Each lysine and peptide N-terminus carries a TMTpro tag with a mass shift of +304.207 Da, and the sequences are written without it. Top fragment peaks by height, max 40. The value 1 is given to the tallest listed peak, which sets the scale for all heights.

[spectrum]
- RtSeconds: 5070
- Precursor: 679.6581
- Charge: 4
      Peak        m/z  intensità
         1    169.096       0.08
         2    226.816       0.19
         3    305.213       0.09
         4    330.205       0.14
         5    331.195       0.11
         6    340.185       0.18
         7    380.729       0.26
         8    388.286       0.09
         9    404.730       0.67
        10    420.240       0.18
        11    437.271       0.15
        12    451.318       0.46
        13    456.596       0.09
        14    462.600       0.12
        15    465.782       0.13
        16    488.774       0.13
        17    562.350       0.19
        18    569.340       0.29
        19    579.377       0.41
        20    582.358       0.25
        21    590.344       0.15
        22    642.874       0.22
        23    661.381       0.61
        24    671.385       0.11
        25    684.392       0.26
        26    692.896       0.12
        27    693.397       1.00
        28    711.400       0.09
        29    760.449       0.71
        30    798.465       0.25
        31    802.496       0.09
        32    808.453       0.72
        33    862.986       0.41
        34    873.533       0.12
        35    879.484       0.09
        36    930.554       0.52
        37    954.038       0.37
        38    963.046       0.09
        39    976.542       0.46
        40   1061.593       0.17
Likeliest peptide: IDGKDFTPIELSIVQK
Confidence: firm, 98%
Calculated monoisotopic mass: 2714.6040 Da
Precursor error: -0.3 ppm
Bonds covered: 9 of 15
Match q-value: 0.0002
Organism: Bdellovibrio bacteriovorus
Peak assignments:
305.21: intact tag
340.19: internal PIE
451.32: y1
562.35: a3
569.34: b5++
579.38: y2
590.34: b3
642.87: b6++
684.39: b7-H2O++
693.40: b7++
798.47: b9++
862.99: b10++
954.04: b12-H2O++
963.05: b12++

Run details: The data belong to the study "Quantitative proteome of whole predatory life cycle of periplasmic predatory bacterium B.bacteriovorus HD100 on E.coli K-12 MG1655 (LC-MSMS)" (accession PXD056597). The sample derives from Bdellovibrio bacteriovorus HD100. Experimental condition: strain: HD100 and K-12 MG1655; material: cell pellet; genotype: wild type; medium: Ca/HEPES buffer. Proteins were cut into peptides with trypsin. Measurements were performed with Orbitrap Fusion Lumos as the instrument.